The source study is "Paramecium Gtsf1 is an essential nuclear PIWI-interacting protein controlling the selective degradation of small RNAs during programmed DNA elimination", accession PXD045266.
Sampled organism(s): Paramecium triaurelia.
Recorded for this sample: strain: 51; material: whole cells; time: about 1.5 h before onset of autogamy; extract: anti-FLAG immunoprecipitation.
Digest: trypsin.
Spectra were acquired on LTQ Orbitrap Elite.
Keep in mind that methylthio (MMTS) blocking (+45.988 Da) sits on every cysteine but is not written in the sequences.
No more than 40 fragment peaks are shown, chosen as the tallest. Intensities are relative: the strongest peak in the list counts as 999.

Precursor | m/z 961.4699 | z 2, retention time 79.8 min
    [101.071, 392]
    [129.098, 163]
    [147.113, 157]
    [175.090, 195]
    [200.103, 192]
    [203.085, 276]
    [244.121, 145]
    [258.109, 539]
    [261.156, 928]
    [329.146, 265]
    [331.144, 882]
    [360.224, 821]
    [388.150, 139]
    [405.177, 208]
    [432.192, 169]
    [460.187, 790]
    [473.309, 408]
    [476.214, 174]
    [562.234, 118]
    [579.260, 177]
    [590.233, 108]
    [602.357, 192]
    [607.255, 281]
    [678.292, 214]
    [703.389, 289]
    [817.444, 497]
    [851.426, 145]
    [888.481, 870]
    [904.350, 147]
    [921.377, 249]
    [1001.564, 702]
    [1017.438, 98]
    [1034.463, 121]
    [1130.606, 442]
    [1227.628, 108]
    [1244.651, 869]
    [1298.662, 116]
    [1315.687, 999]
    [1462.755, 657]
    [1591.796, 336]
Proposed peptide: MAQEFANQ[Deamidated]LANTEIVNK, high, 95%
Mods: deamidation on Q8
Monoisotopic mass: 1920.9251 Da
Mass error: +0.1 ppm
Precursor neutral mass: 1920.925 Da
Peak assignments:
    [101.071, 392] <imm(Q)>
    [129.098, 163] <?>
    [147.113, 157] <y1>
    [175.090, 195] <a2>
    [200.103, 192] <internal-AQ>
    [203.085, 276] <b2>
    [244.121, 145] <?>
    [258.109, 539] <internal-QE>
    [261.156, 928] <y2>
    [329.146, 265] <internal-AQE>
    [331.144, 882] <b3>
    [360.224, 821] <y3>
    [388.150, 139] <?>
    [405.177, 208] <internal-QEF>
    [432.192, 169] <a4>
    [460.187, 790] <b4>
    [473.309, 408] <y4>
    [476.214, 174] <internal-AQEF>
    [562.234, 118] <?>
    [579.260, 177] <a5>
    [590.233, 108] <b5-NH3>
    [602.357, 192] <y5>
    [607.255, 281] <b5>
    [678.292, 214] <b6>
    [703.389, 289] <?>
    [817.444, 497] <y7>
    [851.426, 145] <y15-H2O^2>
    [888.481, 870] <y8>
    [904.350, 147] <b8-NH3>
    [921.377, 249] <b8>
    [1001.564, 702] <y9>
    [1017.438, 98] <b9-NH3>
    [1034.463, 121] <b9>
    [1130.606, 442] <y10>
    [1227.628, 108] <y11-NH3>
    [1244.651, 869] <y11>
    [1298.662, 116] <y12-NH3>
    [1315.687, 999] <y12>
    [1462.755, 657] <y13>
    [1591.796, 336] <y14>